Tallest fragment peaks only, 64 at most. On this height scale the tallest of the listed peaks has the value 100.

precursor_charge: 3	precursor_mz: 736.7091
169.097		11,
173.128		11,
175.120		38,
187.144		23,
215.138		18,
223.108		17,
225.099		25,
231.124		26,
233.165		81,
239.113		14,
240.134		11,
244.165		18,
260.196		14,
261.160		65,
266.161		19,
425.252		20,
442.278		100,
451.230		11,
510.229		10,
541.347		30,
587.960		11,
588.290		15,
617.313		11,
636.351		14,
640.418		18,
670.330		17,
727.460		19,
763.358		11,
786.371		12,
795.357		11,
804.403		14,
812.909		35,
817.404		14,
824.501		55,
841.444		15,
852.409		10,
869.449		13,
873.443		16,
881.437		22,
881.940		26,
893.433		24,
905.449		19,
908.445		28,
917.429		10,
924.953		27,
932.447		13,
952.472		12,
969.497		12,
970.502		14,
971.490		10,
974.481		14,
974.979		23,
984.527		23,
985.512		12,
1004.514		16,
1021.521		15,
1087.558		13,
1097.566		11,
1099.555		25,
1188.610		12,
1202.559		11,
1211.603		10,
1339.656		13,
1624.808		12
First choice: LFVSHGLDQNQQFRDYIK [99%]
Molecular formula: C100H150N28O29 | Theoretical neutral mass: 2207.1124 Da | Intensity explained: 36% | Bonds covered: 11 of 17 | Order taken from the database: L1-F2, G6-D8, F13-D15, I17-K18
Explained peaks:
233.165 a2
260.196 y2
261.160 b2
670.330 y10^2+
804.403 y13-17^2+
812.909 y13^2+
841.444 y6
869.449 b8
881.437 y14^2+
881.940 y14^2+ M+1
893.433 b15^2+
924.953 y15^2+
952.472 y7-17
969.497 y7
970.502 y7 M+1
974.481 y16^2+
974.979 b16^2+
1097.566 y8
1211.603 y9
1339.656 y10
1624.808 y13

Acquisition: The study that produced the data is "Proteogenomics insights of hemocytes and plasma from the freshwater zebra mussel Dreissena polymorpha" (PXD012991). Species: Dreissena polymorpha. The protease here was trypsin. Instrument: Q Exactive.